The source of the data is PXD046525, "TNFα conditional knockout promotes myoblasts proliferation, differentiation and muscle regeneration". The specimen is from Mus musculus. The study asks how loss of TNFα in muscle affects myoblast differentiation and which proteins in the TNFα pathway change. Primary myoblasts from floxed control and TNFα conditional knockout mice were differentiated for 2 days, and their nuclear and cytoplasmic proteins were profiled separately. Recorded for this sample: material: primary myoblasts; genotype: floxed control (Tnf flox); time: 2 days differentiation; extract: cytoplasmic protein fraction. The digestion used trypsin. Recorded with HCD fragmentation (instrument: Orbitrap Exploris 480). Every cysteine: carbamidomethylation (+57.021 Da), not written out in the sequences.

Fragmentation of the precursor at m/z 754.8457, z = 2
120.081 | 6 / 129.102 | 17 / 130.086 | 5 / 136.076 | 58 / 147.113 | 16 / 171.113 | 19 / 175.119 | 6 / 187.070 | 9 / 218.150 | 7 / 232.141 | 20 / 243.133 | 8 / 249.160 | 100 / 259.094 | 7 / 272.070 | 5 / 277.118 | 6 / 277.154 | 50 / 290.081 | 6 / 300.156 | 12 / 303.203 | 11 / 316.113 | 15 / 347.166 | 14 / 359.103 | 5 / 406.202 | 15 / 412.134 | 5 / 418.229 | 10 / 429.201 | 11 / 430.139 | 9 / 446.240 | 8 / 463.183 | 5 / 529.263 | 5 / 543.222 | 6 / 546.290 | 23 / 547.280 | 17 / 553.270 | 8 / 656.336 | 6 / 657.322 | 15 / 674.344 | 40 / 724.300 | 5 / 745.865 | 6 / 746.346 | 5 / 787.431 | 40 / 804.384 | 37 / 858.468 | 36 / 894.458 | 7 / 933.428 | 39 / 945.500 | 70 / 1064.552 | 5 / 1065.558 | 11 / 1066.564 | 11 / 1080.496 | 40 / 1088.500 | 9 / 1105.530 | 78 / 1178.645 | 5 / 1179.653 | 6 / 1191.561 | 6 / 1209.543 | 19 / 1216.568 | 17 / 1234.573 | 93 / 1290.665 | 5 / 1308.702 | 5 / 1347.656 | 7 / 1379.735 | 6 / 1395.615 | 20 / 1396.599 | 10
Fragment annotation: 175.119 y1, 232.141 y2, 347.166 y3, 446.240 y4, 547.280 y5, 804.384 y7, 933.428 y8, 1080.496 y9, 1209.543 y10, 1395.615 y12, 171.113 b2, 300.156 b3, 429.201 b4, 316.113 GEE internal, 463.183 GEEF internal, 120.081 Imm-F
Call: IGEEFEEQTVDGR [0.99]
Mods: none
Calculated monoisotopic mass: 1507.6791 Da
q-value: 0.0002
Neutral mass: 1507.677 Da
Residues the ladder does not order: E7-Q8